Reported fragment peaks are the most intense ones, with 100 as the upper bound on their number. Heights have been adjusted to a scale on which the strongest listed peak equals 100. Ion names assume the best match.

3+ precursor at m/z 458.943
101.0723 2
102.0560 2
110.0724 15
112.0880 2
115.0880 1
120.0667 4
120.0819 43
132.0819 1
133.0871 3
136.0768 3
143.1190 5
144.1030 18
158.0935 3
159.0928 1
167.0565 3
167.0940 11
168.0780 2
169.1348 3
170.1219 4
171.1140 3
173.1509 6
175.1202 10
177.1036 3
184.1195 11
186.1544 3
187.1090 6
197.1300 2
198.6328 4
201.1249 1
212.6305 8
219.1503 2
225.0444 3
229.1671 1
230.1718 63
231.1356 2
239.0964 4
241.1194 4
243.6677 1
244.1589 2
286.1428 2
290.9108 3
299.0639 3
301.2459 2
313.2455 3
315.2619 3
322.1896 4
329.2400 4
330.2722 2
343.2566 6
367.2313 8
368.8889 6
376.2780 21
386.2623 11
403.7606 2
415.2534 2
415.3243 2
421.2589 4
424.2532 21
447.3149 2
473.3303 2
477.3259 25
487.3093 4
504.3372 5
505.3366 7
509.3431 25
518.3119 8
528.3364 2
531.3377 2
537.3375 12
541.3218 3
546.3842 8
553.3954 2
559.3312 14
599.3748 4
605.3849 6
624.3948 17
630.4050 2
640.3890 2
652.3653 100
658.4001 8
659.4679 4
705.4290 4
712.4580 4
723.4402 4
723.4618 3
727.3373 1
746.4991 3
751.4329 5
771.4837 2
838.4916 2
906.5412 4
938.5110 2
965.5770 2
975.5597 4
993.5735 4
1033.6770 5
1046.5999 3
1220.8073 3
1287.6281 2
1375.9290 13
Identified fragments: 120.0667 y1 +T, 477.3259 y2 +K[+229.1629], 624.3948 y3 +F, 723.4618 y4 +V, 838.4916 y5 +D, 367.2313 b1 +[+229.1629]-H, 184.1195 b1(2+), 424.2532 b2 +G, 212.6305 b2(2+), 537.3375 b3 +L, 652.3653 b4 +D, 751.4329 b5 +V, 102.0560 y1-H2O, 509.3431 a3, 723.4402 a5, 143.1190 internal GL-CO, 171.1140 internal GL, 286.1428 internal GLD, 505.3366 internal FK[+229.1629], 110.0724 H immonium, 120.0819 F immonium, 230.1718 cleaved tag
Rank 1: [+229.1629]-HGLDVFK[+229.1629]T [99%]
Mods: a TMT 6/10/11-plex tag on the N-terminus and a TMT 6/10/11-plex tag on K7
Elemental formula: C58[13C]8H105N13[15N]2O16
Explained intensity: 55%
Protein match: 6-phosphogluconolactonase (pgl, Q0JY27)
Position in protein: 219-226
Measured neutral mass: 1373.807 Da

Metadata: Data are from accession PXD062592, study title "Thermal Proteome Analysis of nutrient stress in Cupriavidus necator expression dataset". Species of origin: Cupriavidus necator H16. The sample: strain: H16; material: cells. Proteins were cut into peptides with trypsin. Data were collected on Q Exactive. The software merged each recognised isotope cluster into one peak at charge 1.